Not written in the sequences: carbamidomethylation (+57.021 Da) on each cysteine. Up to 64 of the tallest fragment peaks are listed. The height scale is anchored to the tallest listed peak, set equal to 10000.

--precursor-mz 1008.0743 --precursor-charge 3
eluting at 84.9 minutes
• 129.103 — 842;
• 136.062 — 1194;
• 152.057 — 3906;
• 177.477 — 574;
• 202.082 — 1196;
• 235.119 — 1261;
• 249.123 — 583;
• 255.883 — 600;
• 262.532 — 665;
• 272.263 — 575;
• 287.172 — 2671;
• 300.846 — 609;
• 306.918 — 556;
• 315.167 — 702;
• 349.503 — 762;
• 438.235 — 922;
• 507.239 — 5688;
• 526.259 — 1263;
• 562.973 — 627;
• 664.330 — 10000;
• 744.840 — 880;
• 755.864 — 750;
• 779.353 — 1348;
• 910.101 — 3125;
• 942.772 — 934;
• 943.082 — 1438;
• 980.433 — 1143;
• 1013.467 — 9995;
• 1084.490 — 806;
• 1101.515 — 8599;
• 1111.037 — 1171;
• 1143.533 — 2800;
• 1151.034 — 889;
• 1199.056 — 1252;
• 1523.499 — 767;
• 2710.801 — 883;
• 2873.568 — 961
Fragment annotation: 438.235 -> y4 | 664.330 -> y6 +PE | 779.353 -> y7 +D | 1013.467 -> y9 +PH | 507.239 -> y9(2+) | 202.082 -> b3 +SGG | 315.167 -> b4 +L | 129.103 -> y1-H2O | 526.259 -> b6-H3PO4 | 287.172 -> a4 | 235.119 -> int(PH)
Peptide call: SGGLQT(+79.97)PECLS(+79.97)REGS(+79.97)PIPHDPEFGSK, probability 80%

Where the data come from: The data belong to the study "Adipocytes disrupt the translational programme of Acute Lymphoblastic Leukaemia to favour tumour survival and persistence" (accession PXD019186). Organism of origin: Homo sapiens. Conditions of this sample: strain: Nalm-6; material: leukaemia cells isolated from co-culture; health: acute lymphoblastic leukaemia; medium: RPMI 1640 with 10% FBS; extract: phosphopeptides (TiO2 enrichment). Enzyme used for proteolysis: trypsin. Acquired on Q Exactive.